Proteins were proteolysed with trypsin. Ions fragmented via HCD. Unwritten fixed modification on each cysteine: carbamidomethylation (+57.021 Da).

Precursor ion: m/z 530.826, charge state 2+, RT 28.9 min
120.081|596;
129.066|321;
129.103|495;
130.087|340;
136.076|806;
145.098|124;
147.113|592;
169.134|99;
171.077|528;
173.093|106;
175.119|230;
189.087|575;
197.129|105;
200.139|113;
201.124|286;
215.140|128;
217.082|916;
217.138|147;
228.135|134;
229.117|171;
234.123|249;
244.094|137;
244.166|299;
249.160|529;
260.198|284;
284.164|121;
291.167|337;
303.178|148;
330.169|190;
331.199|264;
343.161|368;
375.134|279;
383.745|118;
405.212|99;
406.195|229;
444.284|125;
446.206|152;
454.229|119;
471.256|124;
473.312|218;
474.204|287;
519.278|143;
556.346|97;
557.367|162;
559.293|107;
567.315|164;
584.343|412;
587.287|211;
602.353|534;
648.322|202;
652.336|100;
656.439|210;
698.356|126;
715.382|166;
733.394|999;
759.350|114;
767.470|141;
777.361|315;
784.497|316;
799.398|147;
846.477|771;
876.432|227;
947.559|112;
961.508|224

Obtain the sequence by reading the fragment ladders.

From precursor m/z 530.826 and charge 2+, the neutral mass comes to 1059.637 Da.

Reading the y ions from the C-terminus, with water plus a proton (19.018) as the start:
y1 147.113: +128.095 = K
y2 244.166: +97.053 = P
y3 331.199: +87.033 = S
y4 444.284: +113.085 = L/I
y5 557.367: +113.083 = L/I
y6 656.439: +99.072 = V
y7 784.497: +128.058 = Q
y8 947.559: +163.062 = Y
Step from the final y ion to the whole peptide (MH+): 113.09 = L/I

LYQVILSPK, calculated mass 1059.633 Da, is the peptide that was matched. The steps do not tell L from I, so the letters chosen there are not shown by the ladders.

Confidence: 99%
Ion assignments: {"y1 +K": 147.113, "y2 +P": 244.166, "y3 +S": 331.199, "y4 +L": 444.284, "y5 +I": 557.367, "y6 +V": 656.439, "y7 +Q": 784.497, "y8 +Y": 947.559, "b3 +LYQ": 405.212, "y1-H2O": 129.103, "y1-NH3": 130.087, "y7-NH3": 767.470, "y7-H2O 2+": 383.745, "a2": 249.160, "Y immonium": 136.076}
Looks chimeric with: KIDNLMVEELDGSK, 3+, precursor 530.94. Ions: y3 291.167, y4 406.195, b4 471.256, y5 519.278, b5 584.343, y6 648.322, b6 715.382, y7 777.361, y8 876.432